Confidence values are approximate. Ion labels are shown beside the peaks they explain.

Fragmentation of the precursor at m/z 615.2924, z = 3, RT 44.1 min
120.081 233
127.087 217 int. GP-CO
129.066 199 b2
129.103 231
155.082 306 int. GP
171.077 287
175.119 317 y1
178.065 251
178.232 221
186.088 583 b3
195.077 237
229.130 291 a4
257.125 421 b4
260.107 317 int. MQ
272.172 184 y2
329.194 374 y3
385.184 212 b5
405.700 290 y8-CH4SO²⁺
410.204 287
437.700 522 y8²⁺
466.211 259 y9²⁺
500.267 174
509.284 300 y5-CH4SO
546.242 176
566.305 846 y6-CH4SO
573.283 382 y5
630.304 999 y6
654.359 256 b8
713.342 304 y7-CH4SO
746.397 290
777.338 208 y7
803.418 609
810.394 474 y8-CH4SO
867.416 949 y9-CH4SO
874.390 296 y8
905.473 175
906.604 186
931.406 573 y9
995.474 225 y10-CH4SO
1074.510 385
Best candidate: AGGAQLGVMQGPM(ox)GPM(ox)GPR
Chance of being right: 98%
Modified residues: oxidation on M13 and oxidation on M16
Precursor error: +0.8 ppm
Protein: Collagen alpha-1(II) chain (COL2A1, P02458)
Observed mass: 1842.855 Da

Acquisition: This one is from Homo sapiens. Sample details: material: nucleus pulposus; clinical group: adolescent idiopathic scoliosis (young, non-degenerated); treatment: ex vivo explant culture with heavy arginine and lysine in hypoxia (1% oxygen); time: 7 days; medium: arginine- and lysine-free alpha-MEM with 10% dialysed FBS, Arg6 and Lys4. The peptides result from digestion with trypsin. Spectra were recorded on Orbitrap Fusion Lumos using HCD fragmentation.